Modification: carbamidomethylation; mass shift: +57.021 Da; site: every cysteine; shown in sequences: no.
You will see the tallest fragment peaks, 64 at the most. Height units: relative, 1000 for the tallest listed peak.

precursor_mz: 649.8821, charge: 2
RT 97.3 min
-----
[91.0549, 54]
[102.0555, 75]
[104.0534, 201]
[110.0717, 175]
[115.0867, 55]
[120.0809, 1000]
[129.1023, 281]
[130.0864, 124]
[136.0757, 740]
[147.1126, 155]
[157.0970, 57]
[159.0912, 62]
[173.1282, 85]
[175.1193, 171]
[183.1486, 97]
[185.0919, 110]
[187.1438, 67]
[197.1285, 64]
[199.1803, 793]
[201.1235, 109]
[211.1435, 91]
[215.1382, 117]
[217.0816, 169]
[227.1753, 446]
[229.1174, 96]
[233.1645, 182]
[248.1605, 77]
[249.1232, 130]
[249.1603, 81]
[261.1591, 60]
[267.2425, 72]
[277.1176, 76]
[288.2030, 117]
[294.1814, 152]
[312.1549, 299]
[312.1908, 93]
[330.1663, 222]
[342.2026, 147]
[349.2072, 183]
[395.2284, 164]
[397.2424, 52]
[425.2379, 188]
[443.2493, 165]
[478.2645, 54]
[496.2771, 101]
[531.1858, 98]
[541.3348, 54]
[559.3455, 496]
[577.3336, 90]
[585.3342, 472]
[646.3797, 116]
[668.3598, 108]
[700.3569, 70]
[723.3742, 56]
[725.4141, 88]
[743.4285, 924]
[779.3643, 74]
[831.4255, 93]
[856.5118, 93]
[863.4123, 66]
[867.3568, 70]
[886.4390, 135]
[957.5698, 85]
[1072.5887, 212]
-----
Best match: LLDTLPSPLTTK, probability 99%
Mass error: +0.3 ppm
Intensity explained: 50%
Cleavages seen: 9 of 11
Fragment matches:
743.43 y7
199.18 a2
559.35 y5
227.18 b2
312.15 int. LDT-H2O
129.10 y1-H2O
330.17 int. LDT
1072.59 y10
425.24 b4-H2O
349.21 y3
443.25 b4
395.23 int. LPSP
147.11 y1
294.18 int. TLP-H2O
342.20 b3
130.09 y1-NH3
646.38 y6
496.28 int. PSPLT
856.51 y8
312.19 int. TLP
725.41 y7-H2O
957.57 y9
248.16 y2
541.33 y5-H2O

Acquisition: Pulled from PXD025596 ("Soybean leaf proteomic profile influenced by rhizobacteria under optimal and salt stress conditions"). The sample material stems from Glycine max. Sample details: material: leaf; setting: growth chamber, vermiculite; time: 28 days after planting. Proteolytic enzyme: trypsin. Data were collected on Q Exactive HF.